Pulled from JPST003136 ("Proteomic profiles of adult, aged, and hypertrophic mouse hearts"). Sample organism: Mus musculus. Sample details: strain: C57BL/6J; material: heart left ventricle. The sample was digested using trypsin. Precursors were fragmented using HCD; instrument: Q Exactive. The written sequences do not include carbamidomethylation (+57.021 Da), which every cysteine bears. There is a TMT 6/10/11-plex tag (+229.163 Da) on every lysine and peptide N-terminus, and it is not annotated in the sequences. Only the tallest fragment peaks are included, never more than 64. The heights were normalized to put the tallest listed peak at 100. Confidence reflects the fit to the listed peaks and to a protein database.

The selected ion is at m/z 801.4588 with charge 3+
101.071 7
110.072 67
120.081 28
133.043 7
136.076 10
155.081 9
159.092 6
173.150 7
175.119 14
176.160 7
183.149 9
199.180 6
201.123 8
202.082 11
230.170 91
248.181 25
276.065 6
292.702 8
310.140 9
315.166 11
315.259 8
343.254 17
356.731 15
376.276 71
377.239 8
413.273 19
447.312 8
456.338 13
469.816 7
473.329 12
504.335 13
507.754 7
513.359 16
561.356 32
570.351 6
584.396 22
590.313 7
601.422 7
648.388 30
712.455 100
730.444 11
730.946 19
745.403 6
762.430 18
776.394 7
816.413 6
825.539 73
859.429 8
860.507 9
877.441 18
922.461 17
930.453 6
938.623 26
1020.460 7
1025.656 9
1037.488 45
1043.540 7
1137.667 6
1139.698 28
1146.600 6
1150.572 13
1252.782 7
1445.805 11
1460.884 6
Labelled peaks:
mz,ion
376.28,y1 +K
504.34,y2 +Q
561.36,y3 +G
648.39,y4 +S
762.43,y5 +N
922.46,y6 +C
1037.49,y7 +D
1150.57,y8 +I
343.25,b1 +L
456.34,b2 +L
513.36,b3 +G
584.40,b4 +A
712.46,b5 +Q
825.54,b6 +L
938.62,b7 +L
1025.66,b8 +S
1139.70,b10 +GG
1252.78,b11 +L
745.40,y5-NH3
1020.46,y7-NH3
315.26,a1
201.12,LS internal
202.08,NS internal
276.07,DC internal
315.17,LSGG internal
101.07,Imm-Q
133.04,Imm-C(cam)
230.17,intact tag
Call: LLGAQLLSGGLIDCNSGQK
Assignment confidence: 99%
Alternatives: none found
Theoretical neutral mass: 2401.3405 Da
Error: +5.9 ppm
Intensity explained: 63%
From protein: Dystonin (Dst, Q91ZU6)
Stretches of unproven order: none